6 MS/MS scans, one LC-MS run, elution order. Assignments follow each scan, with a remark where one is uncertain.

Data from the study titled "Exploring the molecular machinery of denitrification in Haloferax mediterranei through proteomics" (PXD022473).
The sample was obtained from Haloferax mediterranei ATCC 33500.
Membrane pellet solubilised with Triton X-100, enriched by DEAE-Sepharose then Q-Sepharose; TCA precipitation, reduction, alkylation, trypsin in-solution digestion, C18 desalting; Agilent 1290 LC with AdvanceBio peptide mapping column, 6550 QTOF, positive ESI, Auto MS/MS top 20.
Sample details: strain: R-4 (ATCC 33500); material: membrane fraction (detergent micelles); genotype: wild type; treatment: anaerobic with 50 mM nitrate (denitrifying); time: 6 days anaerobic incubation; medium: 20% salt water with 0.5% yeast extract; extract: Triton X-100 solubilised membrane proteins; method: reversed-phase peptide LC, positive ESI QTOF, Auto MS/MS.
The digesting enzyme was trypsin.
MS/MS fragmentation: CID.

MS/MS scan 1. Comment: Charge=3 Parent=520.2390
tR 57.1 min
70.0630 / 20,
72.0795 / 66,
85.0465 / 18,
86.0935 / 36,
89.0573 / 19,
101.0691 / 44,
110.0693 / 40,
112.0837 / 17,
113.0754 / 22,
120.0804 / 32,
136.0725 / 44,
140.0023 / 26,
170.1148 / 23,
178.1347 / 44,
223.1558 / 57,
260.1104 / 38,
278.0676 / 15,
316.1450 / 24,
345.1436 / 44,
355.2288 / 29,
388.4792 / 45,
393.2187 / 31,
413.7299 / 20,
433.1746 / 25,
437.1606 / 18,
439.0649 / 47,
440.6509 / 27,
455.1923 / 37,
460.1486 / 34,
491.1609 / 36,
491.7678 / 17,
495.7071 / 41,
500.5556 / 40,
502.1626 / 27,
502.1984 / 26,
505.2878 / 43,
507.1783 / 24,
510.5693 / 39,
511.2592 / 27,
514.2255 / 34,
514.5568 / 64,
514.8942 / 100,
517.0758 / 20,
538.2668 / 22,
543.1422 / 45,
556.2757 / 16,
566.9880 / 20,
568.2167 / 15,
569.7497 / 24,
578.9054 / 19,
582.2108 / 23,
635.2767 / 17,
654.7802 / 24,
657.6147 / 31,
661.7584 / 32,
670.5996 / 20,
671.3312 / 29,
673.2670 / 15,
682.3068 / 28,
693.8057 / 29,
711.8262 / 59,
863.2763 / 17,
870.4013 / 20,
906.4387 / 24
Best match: none found

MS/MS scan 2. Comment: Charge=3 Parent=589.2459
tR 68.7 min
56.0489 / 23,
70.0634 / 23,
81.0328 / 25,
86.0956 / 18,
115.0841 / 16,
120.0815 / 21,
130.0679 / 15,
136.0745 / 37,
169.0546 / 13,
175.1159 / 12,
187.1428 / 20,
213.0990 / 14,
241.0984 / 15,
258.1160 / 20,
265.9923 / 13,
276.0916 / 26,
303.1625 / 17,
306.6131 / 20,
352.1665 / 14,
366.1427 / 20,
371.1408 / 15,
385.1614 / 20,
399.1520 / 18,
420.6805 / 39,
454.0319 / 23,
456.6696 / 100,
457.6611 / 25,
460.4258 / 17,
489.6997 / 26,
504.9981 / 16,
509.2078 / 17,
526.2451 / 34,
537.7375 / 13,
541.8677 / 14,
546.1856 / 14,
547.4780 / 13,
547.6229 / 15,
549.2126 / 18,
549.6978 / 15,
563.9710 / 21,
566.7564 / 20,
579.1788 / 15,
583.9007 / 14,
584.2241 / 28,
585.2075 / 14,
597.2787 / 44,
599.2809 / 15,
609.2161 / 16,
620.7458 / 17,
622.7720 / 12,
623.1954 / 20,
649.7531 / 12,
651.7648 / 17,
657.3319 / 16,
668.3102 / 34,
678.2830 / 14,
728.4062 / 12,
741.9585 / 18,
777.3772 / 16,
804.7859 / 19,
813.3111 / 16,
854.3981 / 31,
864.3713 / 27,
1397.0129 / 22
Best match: unidentified

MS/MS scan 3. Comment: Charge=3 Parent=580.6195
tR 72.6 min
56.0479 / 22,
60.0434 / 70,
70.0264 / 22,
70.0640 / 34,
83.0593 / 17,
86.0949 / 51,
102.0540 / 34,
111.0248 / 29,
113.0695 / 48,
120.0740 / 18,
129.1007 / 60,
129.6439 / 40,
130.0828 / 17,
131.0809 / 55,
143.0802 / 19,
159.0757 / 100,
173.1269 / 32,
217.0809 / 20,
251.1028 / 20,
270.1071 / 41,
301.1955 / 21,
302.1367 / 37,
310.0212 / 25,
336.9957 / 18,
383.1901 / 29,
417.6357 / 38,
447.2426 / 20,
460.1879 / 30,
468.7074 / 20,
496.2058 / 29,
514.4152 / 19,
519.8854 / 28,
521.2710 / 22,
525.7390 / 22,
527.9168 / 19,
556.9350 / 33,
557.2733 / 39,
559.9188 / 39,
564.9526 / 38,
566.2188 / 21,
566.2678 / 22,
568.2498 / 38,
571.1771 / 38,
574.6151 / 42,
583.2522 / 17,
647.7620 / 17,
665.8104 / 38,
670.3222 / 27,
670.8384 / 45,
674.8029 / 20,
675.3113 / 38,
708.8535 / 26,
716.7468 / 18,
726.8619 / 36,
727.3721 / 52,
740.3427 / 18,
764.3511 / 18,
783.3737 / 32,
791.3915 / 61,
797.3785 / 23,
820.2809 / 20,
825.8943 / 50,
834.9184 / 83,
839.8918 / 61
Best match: ASEIAALATSPDELVSK plus a calcium ion in place of two protons (+37.947 Da), site not determined
Conf.: 0.35
Competing matches: other (prob. 0.65)
Annotated peaks: b(2) (159.0757), imm. S (60.0434), y(15)++ (791.3915), y(1)-H2O (129.1007), a(2) (131.0809), imm. L/I (86.0949), y(16)-H2O++ (825.8943), p-H2O+++ (574.6151), b(3)-H2O (270.1071), y(16)+++ M+1 (557.2733), y(14)++ (726.8619), imm. E (102.0540), imm. P (70.0640), y(16)+++ (556.9350), b(4)-H2O (383.1901), y(13)++ (670.3222)

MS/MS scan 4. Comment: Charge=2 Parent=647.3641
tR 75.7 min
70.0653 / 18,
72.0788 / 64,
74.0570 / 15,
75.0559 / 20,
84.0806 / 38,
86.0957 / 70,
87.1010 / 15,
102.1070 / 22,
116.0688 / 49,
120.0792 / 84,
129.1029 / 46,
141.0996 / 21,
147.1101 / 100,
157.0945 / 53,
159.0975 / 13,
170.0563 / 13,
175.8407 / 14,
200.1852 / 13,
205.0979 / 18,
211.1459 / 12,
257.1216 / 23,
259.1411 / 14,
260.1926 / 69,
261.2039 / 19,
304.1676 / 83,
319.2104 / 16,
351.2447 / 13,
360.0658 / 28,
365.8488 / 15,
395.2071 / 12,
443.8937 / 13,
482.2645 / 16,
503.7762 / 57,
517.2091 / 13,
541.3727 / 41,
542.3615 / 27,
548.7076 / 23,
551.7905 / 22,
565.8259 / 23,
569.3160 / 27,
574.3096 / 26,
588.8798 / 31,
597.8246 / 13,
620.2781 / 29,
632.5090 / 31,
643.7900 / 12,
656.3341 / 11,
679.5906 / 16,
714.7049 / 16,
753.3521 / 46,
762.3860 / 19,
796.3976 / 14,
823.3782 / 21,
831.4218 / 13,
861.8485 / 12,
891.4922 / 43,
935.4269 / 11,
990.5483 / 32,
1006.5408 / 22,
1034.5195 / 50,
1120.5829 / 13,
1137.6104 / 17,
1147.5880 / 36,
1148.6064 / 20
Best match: VGFVGGVDAPLIK plus a sodium ion in place of a proton (+21.982 Da), site not determined
Conf.: 0.90
Species: Haloferax mediterranei
Annotated peaks: y(1) (147.1101), imm. F (120.0792), b(3) (304.1676), imm. L/I (86.0957), y(2) (260.1926), imm. V (72.0788), b(2) (157.0945), b(11) (1034.5195), a(2) (129.1029), b(8) (753.3521), y(9) (891.4922), y(5) (541.3727), imm. K-NH3 (84.0806), b(12) (1147.5880), y(10) (990.5483), y(11)++ (569.3160), int(GF) (205.0979), imm. P (70.0653), y(11) (1137.6104), y(12)++ (597.8246), y(11)-NH3 (1120.5829)

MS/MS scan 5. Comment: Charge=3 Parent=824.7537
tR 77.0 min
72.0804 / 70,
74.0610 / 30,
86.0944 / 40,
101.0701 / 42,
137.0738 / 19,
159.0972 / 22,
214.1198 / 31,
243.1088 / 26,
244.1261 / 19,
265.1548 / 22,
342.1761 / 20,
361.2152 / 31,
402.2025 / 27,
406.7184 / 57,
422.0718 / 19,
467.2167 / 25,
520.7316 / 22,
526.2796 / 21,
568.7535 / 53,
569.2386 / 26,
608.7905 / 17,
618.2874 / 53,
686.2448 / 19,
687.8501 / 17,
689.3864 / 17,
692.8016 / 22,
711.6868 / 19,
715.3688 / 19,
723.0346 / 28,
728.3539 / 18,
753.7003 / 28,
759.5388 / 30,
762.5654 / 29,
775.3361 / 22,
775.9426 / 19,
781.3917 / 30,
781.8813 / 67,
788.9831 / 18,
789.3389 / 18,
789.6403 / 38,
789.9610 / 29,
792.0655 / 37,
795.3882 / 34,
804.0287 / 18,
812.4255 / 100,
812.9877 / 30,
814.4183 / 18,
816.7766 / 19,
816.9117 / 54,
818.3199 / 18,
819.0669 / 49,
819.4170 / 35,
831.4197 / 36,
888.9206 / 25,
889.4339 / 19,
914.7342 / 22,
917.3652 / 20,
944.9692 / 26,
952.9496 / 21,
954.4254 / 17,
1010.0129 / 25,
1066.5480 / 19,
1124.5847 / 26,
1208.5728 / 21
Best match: VNQLLQGETDVIVNVPPQEVSR, carrying a calcium ion in place of two protons (+37.947 Da) at an undetermined site
Conf.: 0.40
Competing matches: other (prob. 0.60)
Annotated peaks: y(7) (812.4255), imm. V (72.0804), y(7)++ (406.7184), p-NH3+++ (819.0669), imm. Q (101.0701), imm. L/I (86.0944), y(7)-NH3 (795.3882), y(3) (361.2152), b(2) (214.1198), imm. T (74.0610), y(10) (1124.5847), y(16)++ (888.9206), y(17)++ (952.9496), b(3) (342.1761), y(6) (715.3688)

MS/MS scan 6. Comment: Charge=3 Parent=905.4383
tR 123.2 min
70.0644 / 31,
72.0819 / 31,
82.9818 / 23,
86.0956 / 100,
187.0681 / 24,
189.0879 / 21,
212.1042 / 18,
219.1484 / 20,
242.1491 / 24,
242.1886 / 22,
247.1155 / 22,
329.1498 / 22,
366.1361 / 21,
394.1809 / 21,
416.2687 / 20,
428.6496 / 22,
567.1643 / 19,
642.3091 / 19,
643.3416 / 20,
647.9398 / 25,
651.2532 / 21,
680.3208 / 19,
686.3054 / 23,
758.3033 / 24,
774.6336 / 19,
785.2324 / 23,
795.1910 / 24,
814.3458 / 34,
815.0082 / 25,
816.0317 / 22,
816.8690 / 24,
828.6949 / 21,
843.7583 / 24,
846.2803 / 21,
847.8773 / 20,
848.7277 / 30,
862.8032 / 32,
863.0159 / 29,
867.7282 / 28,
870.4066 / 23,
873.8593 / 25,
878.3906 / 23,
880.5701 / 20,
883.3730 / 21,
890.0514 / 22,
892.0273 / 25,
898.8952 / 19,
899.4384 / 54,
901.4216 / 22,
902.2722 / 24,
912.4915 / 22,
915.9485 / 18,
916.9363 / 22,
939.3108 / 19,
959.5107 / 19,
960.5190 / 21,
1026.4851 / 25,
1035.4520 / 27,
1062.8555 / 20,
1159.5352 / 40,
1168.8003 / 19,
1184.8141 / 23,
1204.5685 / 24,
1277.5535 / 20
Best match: not identified